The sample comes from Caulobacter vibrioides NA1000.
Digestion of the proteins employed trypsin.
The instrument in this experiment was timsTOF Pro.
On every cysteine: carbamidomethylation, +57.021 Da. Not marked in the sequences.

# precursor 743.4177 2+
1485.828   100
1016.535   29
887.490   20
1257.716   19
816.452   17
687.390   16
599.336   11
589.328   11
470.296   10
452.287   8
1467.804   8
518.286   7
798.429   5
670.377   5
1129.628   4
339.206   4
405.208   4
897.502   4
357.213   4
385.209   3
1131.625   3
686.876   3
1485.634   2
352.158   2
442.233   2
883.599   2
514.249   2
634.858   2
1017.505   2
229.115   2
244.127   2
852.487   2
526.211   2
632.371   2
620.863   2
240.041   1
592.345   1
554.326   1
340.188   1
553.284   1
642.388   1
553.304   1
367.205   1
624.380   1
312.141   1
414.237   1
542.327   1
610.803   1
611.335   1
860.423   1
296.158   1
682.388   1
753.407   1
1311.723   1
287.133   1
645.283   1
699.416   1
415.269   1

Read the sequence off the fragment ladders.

Neutral precursor mass: 1484.821 Da, from m/z 743.4177 at charge 2+.

y ladder from the C-terminus, baseline water + proton = 19.018:
y 405.208: +386.190 = a gap (residues unknown)
y 518.286: +113.078 = L/I
y 589.328: +71.042 = A
y 816.452: +227.124 = maybe A + R, or L/I + N, or Q + V; order not shown
y 887.490: +71.038 = A
y 1016.535: +129.045 = E
y 1129.628: +113.093 = L/I
y 1257.716: +128.088 = K
Last y ion to whole peptide (MH+): 228.11 = maybe D + L/I, or E + V, or M + P; order not shown

b ladder as read from the N-terminus, with a proton (1.007) as the base:
b2 229.115: +228.108 = maybe D + L/I, or E + V, or M + P; order not shown
b3 357.213: +128.098 = K
b4 470.296: +113.083 = L/I
b5 599.336: +129.040 = E
b6 670.377: +71.041 = A
b7 798.429: +128.052 = Q
b8 897.502: +99.073 = V
b 1311.723: +414.221 = a gap (residues unknown)
Beyond the last b ion, up to the whole peptide (MH+, less water): 156.09 = R

Joining the ladders at b 1311.723 and y 405.208: 230.10 = maybe E + T, or M + V; order not shown

Sequence with mass gaps: {228.108}KLEAQVAL{230.10}R. Each L may be isoleucine.

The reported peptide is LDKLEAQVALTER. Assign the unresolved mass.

LD weighs 228.111, for the gap of 228.108.
TE weighs 230.090, for the gap of 230.10.
Whole peptide: calculated 1484.820 Da, measured 1484.821.

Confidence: confident, 99%
Annotated peaks: 229.115 = b2 | 244.127 = internal DK | 287.133 = y2-NH3 | 339.206 = b3-H2O | 340.188 = b3-NH3 | 357.213 = b3 | 405.208 = y3 | 452.287 = b4-H2O | 470.296 = b4 | 518.286 = y4 | 589.328 = y5 | 599.336 = b5 | 670.377 = b6 | 686.876 = y12++ | 798.429 = b7 | 816.452 = y7 | 887.490 = y8 | 897.502 = b8 | 1016.535 = y9 | 1129.628 = y10 | 1257.716 = y11 | 1311.723 = b12 | 1485.828 = parent